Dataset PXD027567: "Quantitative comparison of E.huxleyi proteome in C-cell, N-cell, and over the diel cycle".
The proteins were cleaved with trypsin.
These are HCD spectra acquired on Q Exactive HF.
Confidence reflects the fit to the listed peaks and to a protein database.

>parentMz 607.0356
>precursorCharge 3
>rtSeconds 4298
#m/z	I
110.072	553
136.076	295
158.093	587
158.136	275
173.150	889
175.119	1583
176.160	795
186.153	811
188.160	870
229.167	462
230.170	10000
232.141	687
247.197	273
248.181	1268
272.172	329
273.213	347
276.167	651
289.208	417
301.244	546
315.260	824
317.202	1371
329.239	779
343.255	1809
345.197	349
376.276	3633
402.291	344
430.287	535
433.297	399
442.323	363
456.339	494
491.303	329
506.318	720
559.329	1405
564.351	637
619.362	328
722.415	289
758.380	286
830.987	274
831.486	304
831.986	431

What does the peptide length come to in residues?
Peptide length = 10 residues.

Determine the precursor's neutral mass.
1818.085 Da, from (m/z − 1.00728) × 3.

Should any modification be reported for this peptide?
Yes, the peptide is modified: a TMT 6/10/11-plex tag on the N-terminus, a TMT 6/10/11-plex tag on K7 and a TMT 6/10/11-plex tag on K10.

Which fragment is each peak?
y1 376.276; y2 491.303; y3 619.362; b1 317.202; b2 430.287; b3 559.329; b9²⁺ 722.415; a1 289.208; a2 402.291; tag ion 230.170

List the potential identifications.
(+229.16)-SIEIGNK(+229.16)QDK(+229.16)
Match confidence: near certain, 99%

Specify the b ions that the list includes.
b1, b2, b3 and b9.

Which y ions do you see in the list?
y1, y2 and y3.

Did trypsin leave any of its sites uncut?
1: after K7.